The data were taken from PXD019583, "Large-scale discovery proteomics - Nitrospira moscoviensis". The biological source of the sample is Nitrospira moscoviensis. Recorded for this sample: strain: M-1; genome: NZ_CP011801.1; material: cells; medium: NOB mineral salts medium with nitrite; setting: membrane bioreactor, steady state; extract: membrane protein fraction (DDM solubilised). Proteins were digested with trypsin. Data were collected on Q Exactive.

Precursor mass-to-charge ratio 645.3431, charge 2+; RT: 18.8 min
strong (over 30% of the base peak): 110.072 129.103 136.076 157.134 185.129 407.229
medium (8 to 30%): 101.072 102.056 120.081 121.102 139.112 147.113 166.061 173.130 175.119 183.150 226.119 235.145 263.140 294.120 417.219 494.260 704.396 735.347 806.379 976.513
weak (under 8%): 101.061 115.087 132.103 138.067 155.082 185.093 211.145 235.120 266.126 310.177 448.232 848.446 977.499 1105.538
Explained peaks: y1 +K 147.113 | y2 +Y 310.177 | y3 +P 407.229 | y4 +S 494.260 | y6 +PL 704.396 | y8 +GS 848.446 | y10 +GA 976.513 | y11 +E 1105.538 | b2 +AI 185.129 | y1-H2O 129.103 | a2 157.134 | int. PL-CO 183.150 | int. SP 185.093 | int. PL 211.145 | imm(E) 102.056 | imm(Y) 136.076
Plausible peptides:
1) AIEGAGSPLSPYK (0.99)
Modified residues: none
Monoisotopic mass: 1288.6663 Da
Mass error: +4.1 ppm
Intensity explained: 58%
Bonds covered: 8 of 12
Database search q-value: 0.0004
Source protein: Mercuric transport protein periplasmic component (merP, A0A0K2GAJ4)
Residues: 99-111
Protein's organism: Nitrospira moscoviensis
Stretches of unproven order: A1-I2, G4-A5, G6-S7, P8-L9